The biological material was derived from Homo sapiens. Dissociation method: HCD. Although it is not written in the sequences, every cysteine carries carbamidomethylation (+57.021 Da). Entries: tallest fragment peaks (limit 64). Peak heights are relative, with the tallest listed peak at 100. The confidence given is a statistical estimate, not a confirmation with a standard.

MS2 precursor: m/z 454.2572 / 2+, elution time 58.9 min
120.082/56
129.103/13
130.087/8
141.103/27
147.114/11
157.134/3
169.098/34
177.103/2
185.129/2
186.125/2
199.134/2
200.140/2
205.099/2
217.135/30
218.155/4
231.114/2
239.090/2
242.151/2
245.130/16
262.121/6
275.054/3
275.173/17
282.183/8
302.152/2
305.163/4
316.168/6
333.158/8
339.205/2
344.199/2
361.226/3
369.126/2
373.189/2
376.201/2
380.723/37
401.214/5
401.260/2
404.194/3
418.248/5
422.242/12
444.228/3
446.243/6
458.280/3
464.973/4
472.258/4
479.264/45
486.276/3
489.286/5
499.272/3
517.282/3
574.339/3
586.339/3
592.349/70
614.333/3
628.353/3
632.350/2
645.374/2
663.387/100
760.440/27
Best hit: FPALGFGAK - confident
Mods: none; Formula: C45H66N10O10; Monoisotopic mass: 906.4963 Da; Mass error: +3.9 ppm; Matched intensity: 86%; Measured neutral mass: 906.500 Da
Fragment assignments:
120.082/56 = immonium F
129.103/13 = y1-H2O
130.087/8 = y1-NH3
141.103/27 = int. PA-CO
147.114/11 = y1
157.134/3 = int. AL-CO
169.098/34 = int. PA
177.103/2 = int. GF-CO
185.129/2 = int. AL
186.125/2 = unknown
199.134/2 = unknown
200.140/2 = y2-H2O
205.099/2 = int. GF
217.135/30 = a2
218.155/4 = unknown
231.114/2 = unknown
239.090/2 = unknown
242.151/2 = int. ALG
245.130/16 = b2
262.121/6 = int. GFG
275.054/3 = unknown
275.173/17 = y3
282.183/8 = int. PAL
302.152/2 = unknown
305.163/4 = unknown
316.168/6 = b3
333.158/8 = int. GFGA
339.205/2 = int. PALG
344.199/2 = unknown
361.226/3 = unknown
369.126/2 = unknown
373.189/2 = unknown
376.201/2 = unknown
380.723/37 = y8^2
401.214/5 = unknown
401.260/2 = unknown
404.194/3 = unknown
418.248/5 = unknown
422.242/12 = y4
444.228/3 = unknown
446.243/6 = unknown
458.280/3 = a5
464.973/4 = unknown
472.258/4 = unknown
479.264/45 = y5
486.276/3 = b5
489.286/5 = unknown
499.272/3 = unknown
517.282/3 = unknown
574.339/3 = unknown
586.339/3 = unknown
592.349/70 = y6
614.333/3 = unknown
628.353/3 = unknown
632.350/2 = unknown
645.374/2 = unknown
663.387/100 = y7
760.440/27 = y8